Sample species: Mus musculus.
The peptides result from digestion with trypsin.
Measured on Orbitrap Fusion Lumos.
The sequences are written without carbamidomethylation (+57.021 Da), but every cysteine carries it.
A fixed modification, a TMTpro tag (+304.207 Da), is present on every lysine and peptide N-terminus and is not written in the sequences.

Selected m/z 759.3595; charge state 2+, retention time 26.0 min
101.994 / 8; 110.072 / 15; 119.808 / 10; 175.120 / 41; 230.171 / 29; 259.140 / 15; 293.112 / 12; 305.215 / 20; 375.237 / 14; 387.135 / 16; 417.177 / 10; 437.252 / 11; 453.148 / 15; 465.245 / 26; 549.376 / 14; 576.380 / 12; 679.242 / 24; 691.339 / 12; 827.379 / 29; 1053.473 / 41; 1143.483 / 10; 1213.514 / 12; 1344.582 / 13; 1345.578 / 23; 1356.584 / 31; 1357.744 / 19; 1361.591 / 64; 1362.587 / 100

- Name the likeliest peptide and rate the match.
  {"CPECYEVTR": "very high"}

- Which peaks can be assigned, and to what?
  175.120	y1
259.140	y2-NH3
305.215	cleaved tag
375.237	y3
387.135	PEC internal
437.252	a1
453.148	ECY internal
465.245	b1
679.242	PECYE internal
691.339	b3
827.379	y6
1053.473	y8
1143.483	b6

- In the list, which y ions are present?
  y1, y3, y6 and y8.

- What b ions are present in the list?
  b1, b3 and b6.

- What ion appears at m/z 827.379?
  m/z 827.379 is y6: the last 6 residues (CYEVTR), charge 1+.

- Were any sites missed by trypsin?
  The peptide contains none.